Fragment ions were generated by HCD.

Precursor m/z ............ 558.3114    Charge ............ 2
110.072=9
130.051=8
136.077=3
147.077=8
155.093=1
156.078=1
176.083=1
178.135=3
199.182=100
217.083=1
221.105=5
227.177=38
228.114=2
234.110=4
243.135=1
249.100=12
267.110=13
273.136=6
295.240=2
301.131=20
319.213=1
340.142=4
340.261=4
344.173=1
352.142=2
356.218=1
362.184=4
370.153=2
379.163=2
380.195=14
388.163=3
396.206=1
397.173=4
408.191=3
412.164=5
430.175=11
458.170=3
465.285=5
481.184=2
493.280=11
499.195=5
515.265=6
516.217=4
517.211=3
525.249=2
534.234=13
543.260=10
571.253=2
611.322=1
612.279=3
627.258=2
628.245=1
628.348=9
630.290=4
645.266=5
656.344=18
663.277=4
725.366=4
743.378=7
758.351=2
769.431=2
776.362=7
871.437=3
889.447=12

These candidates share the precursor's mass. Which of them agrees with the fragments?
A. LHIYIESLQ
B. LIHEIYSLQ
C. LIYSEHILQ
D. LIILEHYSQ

The answer is D. How many b and y ions match? 2 for A, 5 for B, 4 for C and 9 for D.

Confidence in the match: 0.99
Peak assignments:
110.072: immonium H
130.051: y1-NH3
136.077: immonium Y
147.077: y1
199.182: a2
217.083: y2-NH3
227.177: b2
234.110: y2
243.135: int LE
249.100: int EH-H2O
267.110: int EH
273.136: int HY-CO
301.131: int HY
340.261: b3
356.218: int ILE
362.184: int LEH-H2O
370.153: int HYS-H2O
379.163: y3-H2O
380.195: int LEH
388.163: int HYS
397.173: y3
412.164: int EHY-H2O
430.175: int EHY
493.280: int ILEH
517.211: y4-NH3
534.234: y4
543.260: int LEHY
645.266: y5-H2O
663.277: y5
758.351: y6-H2O
776.362: y6
871.437: y7-H2O
889.447: y7